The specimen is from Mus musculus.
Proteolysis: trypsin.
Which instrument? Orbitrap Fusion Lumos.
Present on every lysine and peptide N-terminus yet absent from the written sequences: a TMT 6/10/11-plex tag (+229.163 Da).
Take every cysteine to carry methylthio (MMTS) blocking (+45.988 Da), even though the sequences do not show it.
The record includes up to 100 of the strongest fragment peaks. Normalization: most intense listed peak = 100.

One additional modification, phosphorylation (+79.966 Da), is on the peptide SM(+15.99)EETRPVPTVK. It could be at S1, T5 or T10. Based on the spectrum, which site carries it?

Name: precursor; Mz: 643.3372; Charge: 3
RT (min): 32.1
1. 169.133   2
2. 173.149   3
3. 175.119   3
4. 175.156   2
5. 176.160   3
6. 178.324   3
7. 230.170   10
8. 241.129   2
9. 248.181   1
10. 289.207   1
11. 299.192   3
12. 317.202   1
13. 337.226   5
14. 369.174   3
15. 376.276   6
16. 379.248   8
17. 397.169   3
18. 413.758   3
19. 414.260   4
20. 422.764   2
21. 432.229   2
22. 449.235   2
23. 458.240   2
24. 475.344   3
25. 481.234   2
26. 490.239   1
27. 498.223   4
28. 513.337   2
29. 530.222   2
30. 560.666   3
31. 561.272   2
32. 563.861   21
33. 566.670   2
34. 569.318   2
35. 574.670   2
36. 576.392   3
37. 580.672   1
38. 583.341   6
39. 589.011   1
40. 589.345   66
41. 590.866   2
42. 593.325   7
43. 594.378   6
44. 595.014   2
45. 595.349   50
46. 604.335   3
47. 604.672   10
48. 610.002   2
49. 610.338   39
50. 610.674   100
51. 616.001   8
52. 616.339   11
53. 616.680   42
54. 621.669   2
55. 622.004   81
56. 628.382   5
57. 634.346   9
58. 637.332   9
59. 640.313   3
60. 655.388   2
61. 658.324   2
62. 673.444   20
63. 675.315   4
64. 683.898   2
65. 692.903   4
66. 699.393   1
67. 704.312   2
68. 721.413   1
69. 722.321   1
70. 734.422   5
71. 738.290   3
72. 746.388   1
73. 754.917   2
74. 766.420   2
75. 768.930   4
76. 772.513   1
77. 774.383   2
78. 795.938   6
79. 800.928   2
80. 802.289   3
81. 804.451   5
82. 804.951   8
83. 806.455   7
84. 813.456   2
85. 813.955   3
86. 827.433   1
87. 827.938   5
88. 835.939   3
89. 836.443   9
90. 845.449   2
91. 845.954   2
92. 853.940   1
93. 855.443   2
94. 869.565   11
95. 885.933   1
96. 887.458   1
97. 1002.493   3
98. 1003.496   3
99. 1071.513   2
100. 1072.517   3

Localization to S1 is in line with y8^2+ at 563.861, y9^2+ at 628.382 and y10^2+ at 692.903; localization to T5 is not. The observation of y8^2+ at 563.861, y4 at 673.444 and y6 at 869.565 is consistent with S1 and inconsistent with T10. So it is S1: S(+79.97)M(+15.99)EETRPVPTVK.

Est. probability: 0.99
Assigned peaks:
ion	m/z
y1	376.276
y2	475.344
y3	576.392
y4	673.444
y4^2+	337.226
y5	772.513
y6	869.565
y7^2+	513.337
y8^2+	563.861
y9^2+	628.382
y10^2+	692.903
y11^2+	766.420
b1	397.169
b4	802.289
b6^2+	530.222
y10-H2O^2+	683.898
y11-CH4SO^2+	734.422
b4-H3PO4	704.312
b4-CH4SO	738.290
b6-H3PO4^2+	481.234
a1	369.174
precursor-H3PO4^3+	610.674
precursor-CH4SO^3+	622.004
precursor-H2O^3+	637.332
tag ion	230.170